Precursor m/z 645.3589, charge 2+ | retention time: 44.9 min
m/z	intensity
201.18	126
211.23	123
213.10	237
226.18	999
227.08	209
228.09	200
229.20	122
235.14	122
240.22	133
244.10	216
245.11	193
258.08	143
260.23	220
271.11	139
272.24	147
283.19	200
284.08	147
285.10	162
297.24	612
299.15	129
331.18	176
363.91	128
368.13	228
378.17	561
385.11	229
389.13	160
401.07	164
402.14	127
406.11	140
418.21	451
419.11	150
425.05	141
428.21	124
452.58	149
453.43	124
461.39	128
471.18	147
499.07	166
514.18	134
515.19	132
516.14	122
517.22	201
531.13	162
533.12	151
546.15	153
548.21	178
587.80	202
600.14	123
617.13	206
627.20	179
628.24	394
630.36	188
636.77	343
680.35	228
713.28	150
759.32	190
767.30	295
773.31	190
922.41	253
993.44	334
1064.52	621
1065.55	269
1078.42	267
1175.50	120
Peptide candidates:
  PQAAYELVSALK - 0.99
Modified residues: none; Explained intensity: 41%; Cleavages seen: 9 of 11; Protein match: Pyruvate carboxylase (pyc, Q9KWU4); Protein positions: 720-731; Organism: Bacillus subtilis; Order taken from the database: P1-Q2, L11-K12
Assigned peaks:
- 226.18: b2
- 260.23: y2
- 297.24: b3
- 331.18: y3
- 368.13: b4
- 418.21: y4
- 419.11: y4 isotope
- 514.18: b5-NH3
- 517.22: y5
- 531.13: b5
- 630.36: y6
- 636.77: precursor-H2O^2+
- 759.32: y7
- 773.31: b7
- 922.41: y8
- 993.44: y9
- 1064.52: y10
- 1065.55: y10 isotope

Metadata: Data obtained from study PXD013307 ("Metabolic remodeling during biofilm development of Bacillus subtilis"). Sample species: Bacillus subtilis subsp. subtilis NCIB 3610 = ATCC 6051 = DSM 10. Conditions of this sample: strain: NCIB 3610; material: pellicle biofilm cells; time: 28 h. Protein cleavage by trypsin. Fragmentation technique: HCD. Fragments were measured at unit resolution, so match them within 0.5 m/z.